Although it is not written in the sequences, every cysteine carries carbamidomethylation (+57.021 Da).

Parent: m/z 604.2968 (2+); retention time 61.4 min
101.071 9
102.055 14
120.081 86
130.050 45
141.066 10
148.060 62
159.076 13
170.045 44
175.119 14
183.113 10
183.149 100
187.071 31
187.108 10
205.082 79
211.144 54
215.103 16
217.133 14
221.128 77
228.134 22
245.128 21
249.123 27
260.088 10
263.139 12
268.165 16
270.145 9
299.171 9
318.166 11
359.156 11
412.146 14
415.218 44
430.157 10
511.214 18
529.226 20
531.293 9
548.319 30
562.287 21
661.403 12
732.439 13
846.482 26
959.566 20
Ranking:
#1 VDGSSTVFPIGE, secure
Modified residues: none; Monoisotopic mass: 1206.5768 Da; Protein match: Phosphate-binding protein (Synpcc7942_2444, Q31KE5); Location: 43-54; Organism: Synechococcus elongatus; Measured neutral mass: 1206.579 Da; Specificity: one end was not made by the enzyme
Identified fragments: y1 = 148.06, y2 = 205.08, y3 = 318.17, y4 = 415.22, y5 = 562.29, b2 = 215.10, b4 = 359.16, y1-H2O = 130.05, y2-H2O = 187.07, b6-H2O = 529.23, a2 = 187.11, int(PI-CO) = 183.15, int(PI) = 211.14, int(FP-CO) = 217.13, int(FP) = 245.13, int(DGS) = 260.09, int(PIG) = 268.17, Imm-E = 102.06, Imm-F = 120.08

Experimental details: The analysed material came from Synechococcus elongatus PCC 7942 = FACHB-805. Sample conditions: strain: PCC 7942; material: isolated thylakoid membranes; genotype: wild type; medium: BG11; treatment: growth light (40 µmol photons m-2 s-1); time: 14 days. Proteins were cut into peptides with trypsin. Recorded on Q Exactive.